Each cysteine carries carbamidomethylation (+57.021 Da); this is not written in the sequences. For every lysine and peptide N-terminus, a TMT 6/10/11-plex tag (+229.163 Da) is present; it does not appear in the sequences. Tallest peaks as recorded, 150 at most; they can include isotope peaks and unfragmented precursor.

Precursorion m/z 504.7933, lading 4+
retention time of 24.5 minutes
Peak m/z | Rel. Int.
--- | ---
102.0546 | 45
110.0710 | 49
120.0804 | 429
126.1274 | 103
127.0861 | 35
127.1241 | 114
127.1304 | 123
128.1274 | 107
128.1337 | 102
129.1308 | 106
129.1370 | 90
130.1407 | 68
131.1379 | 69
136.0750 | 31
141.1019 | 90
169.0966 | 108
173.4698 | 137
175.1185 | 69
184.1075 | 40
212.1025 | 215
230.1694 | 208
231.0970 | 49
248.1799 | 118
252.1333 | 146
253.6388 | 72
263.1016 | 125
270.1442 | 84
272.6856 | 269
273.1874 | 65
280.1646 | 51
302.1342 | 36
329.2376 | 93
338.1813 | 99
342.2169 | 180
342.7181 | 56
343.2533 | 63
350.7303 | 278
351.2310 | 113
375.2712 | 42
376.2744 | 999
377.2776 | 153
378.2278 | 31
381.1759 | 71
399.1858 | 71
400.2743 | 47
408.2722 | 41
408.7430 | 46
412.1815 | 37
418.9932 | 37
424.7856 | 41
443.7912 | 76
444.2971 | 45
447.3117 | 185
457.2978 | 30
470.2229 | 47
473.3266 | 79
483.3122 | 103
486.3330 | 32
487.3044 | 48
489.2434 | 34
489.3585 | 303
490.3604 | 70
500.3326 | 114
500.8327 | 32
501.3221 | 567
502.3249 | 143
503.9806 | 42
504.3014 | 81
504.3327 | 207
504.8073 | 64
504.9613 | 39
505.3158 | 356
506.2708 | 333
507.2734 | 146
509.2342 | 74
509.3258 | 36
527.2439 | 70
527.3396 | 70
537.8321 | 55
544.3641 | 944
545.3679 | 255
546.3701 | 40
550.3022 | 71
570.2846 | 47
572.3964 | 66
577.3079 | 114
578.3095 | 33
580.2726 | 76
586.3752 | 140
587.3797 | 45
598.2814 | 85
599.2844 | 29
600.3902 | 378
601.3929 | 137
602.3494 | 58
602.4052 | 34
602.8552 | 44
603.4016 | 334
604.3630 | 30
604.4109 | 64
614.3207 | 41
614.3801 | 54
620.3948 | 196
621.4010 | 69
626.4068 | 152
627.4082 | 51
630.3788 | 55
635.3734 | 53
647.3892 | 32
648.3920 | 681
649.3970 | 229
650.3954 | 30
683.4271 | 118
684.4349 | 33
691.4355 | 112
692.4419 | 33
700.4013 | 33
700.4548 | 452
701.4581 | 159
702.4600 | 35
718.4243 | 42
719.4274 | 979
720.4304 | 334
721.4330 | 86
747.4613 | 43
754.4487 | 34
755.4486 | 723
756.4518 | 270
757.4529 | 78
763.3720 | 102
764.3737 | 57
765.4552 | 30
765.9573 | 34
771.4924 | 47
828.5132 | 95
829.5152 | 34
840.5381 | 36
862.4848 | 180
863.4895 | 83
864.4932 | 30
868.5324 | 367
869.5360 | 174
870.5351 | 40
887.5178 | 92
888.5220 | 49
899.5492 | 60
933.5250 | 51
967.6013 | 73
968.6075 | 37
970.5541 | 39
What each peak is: 376.2744 is y1+ +K, 489.3585 is y2+ +I, 603.4016 is y3+ +N, 700.4548 is y4+ +P, 350.7303 is y4++, 771.4924 is y5+ +A, 828.5132 is y6+ +G, 899.5492 is y7+ +A, 343.2533 is b1+ +I, 400.2743 is b2+ +G, 501.3221 is b3+ +T, 648.3920 is b4+ +F, 719.4274 is b5+ +A, 887.5178 is b7+ +PA, 586.3752 is y3-NH3+, 683.4271 is y4-NH3+, 342.2169 is y4-NH3++, 483.3122 is b3-H2O+, 630.3788 is b4-H2O+, 970.5541 is b8-H2O+, 473.3266 is a3+, 620.3948 is a4+, 691.4355 is a5+, 141.1019 is internal AP-CO, 169.0966 is internal AP, 184.1075 is internal PN-CO, 212.1025 is internal PN, 231.0970 is internal TE, 252.1333 is internal PAT-H2O, 270.1442 is internal PAT, 302.1342 is internal ATE, 399.1858 is internal PATE, 470.2229 is internal PATEA, 527.2439 is internal PATEAG, 102.0546 is immonium E, 120.0804 is immonium F, 230.1694 is intact tag, 126.1274 is reporter, 127.1241 is reporter, 127.1304 is reporter, 128.1274 is reporter, 128.1337 is reporter, 129.1308 is reporter, 129.1370 is reporter, 130.1407 is reporter, 131.1379 is reporter, 342.7181 is y4-NH3++ isotope, 351.2310 is y4++ isotope, 377.2776 is y1+ isotope, 490.3604 is y2+ isotope, 502.3249 is b3+ isotope, 587.3797 is y3-NH3+ isotope, 621.4010 is a4+ isotope, 649.3970 is b4+ isotope, 650.3954 is b4+ 2nd isotope, 684.4349 is y4-NH3+ isotope, 692.4419 is a5+ isotope, 701.4581 is y4+ isotope, 702.4600 is y4+ 2nd isotope, 720.4304 is b5+ isotope, 721.4330 is b5+ 2nd isotope, 829.5152 is y6+ isotope, 888.5220 is b7+ isotope
Possible identities:
1. IGTFAPATEAGAPNIK	0.99
Mods: only the fixed ones; Elemental formula: C86[13C]8H152N20[15N]2O26; Calculated monoisotopic mass: 2015.1457 Da; Backbone bonds with an ion: 13 of 15; Source protein: Glucoamylase (CTHT_0020730, G0S3E5); Location: 524-539; Organism: Chaetomium thermophilum; Measured neutral mass: 2015.144 Da; Termini: one end was not made by the enzyme

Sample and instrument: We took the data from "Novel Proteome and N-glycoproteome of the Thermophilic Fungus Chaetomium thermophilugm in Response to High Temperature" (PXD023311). Sample from Thermochaetoides thermophila. Conditions of this sample: strain: CGMCC 3.17990; material: mycelium; medium: CCM medium; time: 3 days growth; temperature: 30, 50 and 55 °C mixed in one TMT set; fraction: 14. Enzymatic digestion was performed using trypsin. Which instrument and fragmentation? Q Exactive Plus and HCD.